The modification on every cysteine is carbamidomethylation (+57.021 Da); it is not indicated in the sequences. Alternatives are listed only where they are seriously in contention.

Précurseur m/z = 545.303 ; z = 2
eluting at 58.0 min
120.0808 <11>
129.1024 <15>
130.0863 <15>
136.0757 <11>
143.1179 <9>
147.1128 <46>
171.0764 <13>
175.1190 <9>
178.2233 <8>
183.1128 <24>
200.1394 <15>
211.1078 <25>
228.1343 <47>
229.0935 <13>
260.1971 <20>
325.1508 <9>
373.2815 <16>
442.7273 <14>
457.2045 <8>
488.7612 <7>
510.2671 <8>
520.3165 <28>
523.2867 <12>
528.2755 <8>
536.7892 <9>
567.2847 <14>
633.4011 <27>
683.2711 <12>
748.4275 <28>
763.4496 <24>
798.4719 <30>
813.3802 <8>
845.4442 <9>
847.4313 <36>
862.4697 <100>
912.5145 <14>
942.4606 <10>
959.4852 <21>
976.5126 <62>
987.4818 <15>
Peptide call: LNNDIM(+15.99)LIK (prob. 0.99)
Monoisotopic mass: 1088.5900 Da | Share of listed intensity explained: 71% | Bonds covered: 8 of 8
Assignments:
120.0808 <11> ?
129.1024 <15> y1-H2O
130.0863 <15> y1-NH3
136.0757 <11> ?
143.1179 <9> ?
147.1128 <46> y1
171.0764 <13> ?
175.1190 <9> ?
178.2233 <8> ?
183.1128 <24> ?
200.1394 <15> a2
211.1078 <25> b2-NH3
228.1343 <47> b2
229.0935 <13> int. NN
260.1971 <20> y2
325.1508 <9> b3-NH3
373.2815 <16> y3
442.7273 <14> ?
457.2045 <8> b4
488.7612 <7> y8^2+
510.2671 <8> ?
520.3165 <28> y4
523.2867 <12> ?
528.2755 <8> ?
536.7892 <9> p-NH3^2+
567.2847 <14> ?
633.4011 <27> y5
683.2711 <12> ?
748.4275 <28> y6
763.4496 <24> ?
798.4719 <30> y7-CH4SO
813.3802 <8> b7-NH3
845.4442 <9> y7-NH3
847.4313 <36> ?
862.4697 <100> y7
912.5145 <14> y8-CH4SO
942.4606 <10> ?
959.4852 <21> y8-NH3
976.5126 <62> y8
987.4818 <15> ?

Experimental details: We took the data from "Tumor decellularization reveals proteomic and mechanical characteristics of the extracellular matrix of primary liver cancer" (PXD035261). Sample species: Homo sapiens. Proteolysis was carried out with trypsin. Mass spectrometer Orbitrap Fusion Lumos, fragmentation HCD.